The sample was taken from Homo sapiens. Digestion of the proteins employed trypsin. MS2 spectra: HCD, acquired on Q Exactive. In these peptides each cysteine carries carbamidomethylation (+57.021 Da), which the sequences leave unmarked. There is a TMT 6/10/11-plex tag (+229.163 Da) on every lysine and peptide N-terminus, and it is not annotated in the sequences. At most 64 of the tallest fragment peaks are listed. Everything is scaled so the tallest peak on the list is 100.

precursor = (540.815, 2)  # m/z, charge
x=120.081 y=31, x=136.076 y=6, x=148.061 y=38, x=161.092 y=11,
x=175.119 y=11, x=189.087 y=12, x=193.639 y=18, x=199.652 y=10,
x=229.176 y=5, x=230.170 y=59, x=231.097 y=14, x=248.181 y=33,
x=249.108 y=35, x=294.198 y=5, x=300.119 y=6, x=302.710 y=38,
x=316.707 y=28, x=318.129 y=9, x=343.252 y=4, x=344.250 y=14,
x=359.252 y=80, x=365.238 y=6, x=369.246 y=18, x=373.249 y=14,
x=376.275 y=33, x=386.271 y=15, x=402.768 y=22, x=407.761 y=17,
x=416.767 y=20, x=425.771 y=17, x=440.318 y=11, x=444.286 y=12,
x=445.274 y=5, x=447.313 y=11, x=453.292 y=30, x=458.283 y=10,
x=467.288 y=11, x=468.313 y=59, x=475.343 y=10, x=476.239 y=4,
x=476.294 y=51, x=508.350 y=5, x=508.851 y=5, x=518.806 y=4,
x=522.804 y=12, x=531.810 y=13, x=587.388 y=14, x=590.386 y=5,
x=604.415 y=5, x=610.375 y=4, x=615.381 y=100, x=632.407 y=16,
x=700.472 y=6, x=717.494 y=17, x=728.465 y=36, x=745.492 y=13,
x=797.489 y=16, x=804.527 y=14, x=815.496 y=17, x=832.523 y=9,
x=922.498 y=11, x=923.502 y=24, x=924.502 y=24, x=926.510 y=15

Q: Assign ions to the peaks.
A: 615.38: b3-NH3 | 230.17: cleaved tag | 468.31: b2-NH3 | 148.06: y1 | 728.47: b4-NH3 | 249.11: y2 | 120.08: immonium F | 416.77: b5(2+) | 407.76: b5-H2O(2+) | 815.50: b5-NH3 | 717.49: a4 | 632.41: b3 | 386.27: b1 | 804.53: a5 | 231.10: y2-H2O | 373.25: b4(2+) | 745.49: b4 | 531.81: p-H2O(2+) | 467.29: b6(2+) | 458.28: b6-H2O(2+) | 318.13: y3-H2O | 832.52: b5 | 604.42: a3

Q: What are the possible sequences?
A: RVFLSTE, probability 0.95

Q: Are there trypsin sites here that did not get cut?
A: 1 missed, following R1.